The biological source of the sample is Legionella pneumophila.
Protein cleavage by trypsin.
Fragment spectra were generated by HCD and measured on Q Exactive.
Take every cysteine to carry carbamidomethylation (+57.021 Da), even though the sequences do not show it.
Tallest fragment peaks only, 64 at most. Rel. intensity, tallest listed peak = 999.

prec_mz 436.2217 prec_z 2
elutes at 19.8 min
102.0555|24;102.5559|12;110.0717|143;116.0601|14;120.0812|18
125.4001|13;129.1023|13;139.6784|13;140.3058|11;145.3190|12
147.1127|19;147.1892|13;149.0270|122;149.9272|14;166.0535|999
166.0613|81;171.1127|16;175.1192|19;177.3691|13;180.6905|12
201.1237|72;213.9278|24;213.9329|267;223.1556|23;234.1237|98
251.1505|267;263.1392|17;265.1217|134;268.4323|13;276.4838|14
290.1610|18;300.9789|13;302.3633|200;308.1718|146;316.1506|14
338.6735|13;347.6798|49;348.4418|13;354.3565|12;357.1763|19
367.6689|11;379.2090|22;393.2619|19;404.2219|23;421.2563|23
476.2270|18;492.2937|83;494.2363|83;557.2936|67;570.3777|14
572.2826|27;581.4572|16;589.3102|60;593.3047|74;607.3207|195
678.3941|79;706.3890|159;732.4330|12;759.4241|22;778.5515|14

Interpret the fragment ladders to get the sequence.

Neutral precursor mass: 870.429 Da, from m/z 436.2217 at charge 2+.

b series, reading in from the N-terminus, initial value a proton (1.007):
b2 251.1505: +250.1432 = tentatively H + L/I, order unknown
b3 308.1718: +57.0213 = G
b4 421.2563: +113.0845 = L/I
b5 492.2937: +71.0374 = A
b6 607.3207: +115.0270 = D
b7 706.3890: +99.0683 = V
Beyond the last b ion, up to the whole peptide (MH+, less water): 147.04 = M(+15.99)

Putting the steps together: [gap 250.1432]GLADVM[Oxidation]. This is not a full sequence. Any L could be I.

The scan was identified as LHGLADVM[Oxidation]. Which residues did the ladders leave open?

LH weighs 250.143, for the gap of 250.1432.
Peptide mass: 870.427 Da (calculated).

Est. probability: 99%
Peaks accounted for: y1 (166.0535); y2 (265.1217); b2 (251.1505); b3 (308.1718); b4 (421.2563); b5 (492.2937); b6 (607.3207); b7 (706.3890); y1-64 (102.0555); y2-64 (201.1237); y3-64 (316.1506); y6-64 (557.2936); b3-18 (290.1610); b6-18 (589.3102); a2 (223.1556); a4 (393.2619); a7 (678.3941); precursor-64^2 (404.2219); internal GL (171.1127); internal GLAD (357.1763); internal HGLA (379.2090); imm(H) (110.0717)